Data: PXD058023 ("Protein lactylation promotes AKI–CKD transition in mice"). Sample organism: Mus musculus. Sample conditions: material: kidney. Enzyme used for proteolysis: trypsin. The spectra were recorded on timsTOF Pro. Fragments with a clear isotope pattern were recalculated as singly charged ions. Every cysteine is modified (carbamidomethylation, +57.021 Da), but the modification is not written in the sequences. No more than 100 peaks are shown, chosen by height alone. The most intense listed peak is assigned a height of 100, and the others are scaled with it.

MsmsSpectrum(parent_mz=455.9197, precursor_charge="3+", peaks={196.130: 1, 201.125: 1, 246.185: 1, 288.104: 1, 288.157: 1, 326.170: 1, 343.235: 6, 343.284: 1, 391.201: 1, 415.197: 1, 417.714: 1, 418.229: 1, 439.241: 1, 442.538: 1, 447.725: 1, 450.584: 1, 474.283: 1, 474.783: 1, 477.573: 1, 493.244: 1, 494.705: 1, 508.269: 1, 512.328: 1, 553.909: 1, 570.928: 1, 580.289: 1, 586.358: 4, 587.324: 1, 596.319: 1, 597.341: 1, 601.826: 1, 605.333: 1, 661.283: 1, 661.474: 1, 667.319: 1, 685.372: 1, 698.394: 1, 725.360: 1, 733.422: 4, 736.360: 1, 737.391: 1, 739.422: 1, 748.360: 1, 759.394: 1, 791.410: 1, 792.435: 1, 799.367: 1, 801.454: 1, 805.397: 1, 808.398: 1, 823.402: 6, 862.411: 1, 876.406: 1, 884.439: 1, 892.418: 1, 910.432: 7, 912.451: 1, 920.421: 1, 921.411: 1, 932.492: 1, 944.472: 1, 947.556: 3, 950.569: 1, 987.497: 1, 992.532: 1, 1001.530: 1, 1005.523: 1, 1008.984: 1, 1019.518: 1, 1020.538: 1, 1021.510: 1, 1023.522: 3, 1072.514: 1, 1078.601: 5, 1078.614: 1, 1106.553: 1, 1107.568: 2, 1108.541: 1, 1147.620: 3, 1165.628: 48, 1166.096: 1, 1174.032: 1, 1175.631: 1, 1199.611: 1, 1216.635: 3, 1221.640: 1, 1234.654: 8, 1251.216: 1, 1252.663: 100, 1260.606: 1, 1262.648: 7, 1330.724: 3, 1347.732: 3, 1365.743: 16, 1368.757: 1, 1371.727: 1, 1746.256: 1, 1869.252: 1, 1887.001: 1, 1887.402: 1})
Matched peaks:
b2	201.125
y2	246.185
b3	288.157
y3	343.235
internal FKD	391.201
y10+++	418.229
y7++	474.283
y7++ M+1	474.783
y5	586.358
internal K(+86.04)FKD	605.333
y6	733.422
y7	947.556
b8	1023.522
y8	1078.601
y9-H2O	1147.620
y9	1165.628
y10-H2O	1234.654
y10	1252.663
prec	1365.743
Rank 1: LSSMK(+86.04)FKDPVK (fairly confident)
Formula: C62H104N14O18S
Monoisotopic mass: 1364.7374 Da
Explained intensity: 75%
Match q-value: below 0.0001
Species: Mus musculus
Observed mass: 1364.737 Da
Residues the ladder does not order: K7-D8, V10-K11